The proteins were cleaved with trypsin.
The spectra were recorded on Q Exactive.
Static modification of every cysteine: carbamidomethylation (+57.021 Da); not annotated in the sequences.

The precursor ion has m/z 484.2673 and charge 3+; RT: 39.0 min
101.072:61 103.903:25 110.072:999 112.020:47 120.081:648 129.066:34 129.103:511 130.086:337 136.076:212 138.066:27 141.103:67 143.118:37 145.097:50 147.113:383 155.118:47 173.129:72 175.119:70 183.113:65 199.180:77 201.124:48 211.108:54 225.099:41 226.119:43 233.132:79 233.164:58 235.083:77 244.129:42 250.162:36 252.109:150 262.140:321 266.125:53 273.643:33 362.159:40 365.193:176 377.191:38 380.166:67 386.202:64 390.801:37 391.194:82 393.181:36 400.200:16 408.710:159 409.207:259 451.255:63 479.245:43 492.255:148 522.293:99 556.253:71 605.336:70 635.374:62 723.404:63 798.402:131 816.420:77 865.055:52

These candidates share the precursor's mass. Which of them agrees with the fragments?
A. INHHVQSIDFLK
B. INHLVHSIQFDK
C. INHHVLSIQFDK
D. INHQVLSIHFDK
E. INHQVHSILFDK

Choice E, INHQVHSILFDK. For the b and y ions, the match counts are 6 for A, 4 for B, 4 for C, 4 for D and 8 for E.

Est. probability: 0.99
Ion assignments: Imm-Q = 101.072, Imm-H = 110.072, Imm-F = 120.081, y1-H2O = 129.103, y1-NH3 = 130.086, y1 = 147.113, internal SI-CO = 173.129, internal SI-H2O = 183.113, internal SI = 201.124, b2-NH3 = 211.108, internal HS = 225.099, y2-H2O = 244.129, internal NH = 252.109, y2 = 262.140, internal HQ = 266.125, b3 = 365.193, internal NHQ = 380.166, y3-H2O = 391.194, b7-NH3++ = 400.200, b7++ = 408.710, y3 = 409.207, y4 = 522.293, y5 = 635.374, b7-H2O = 798.402, b7 = 816.420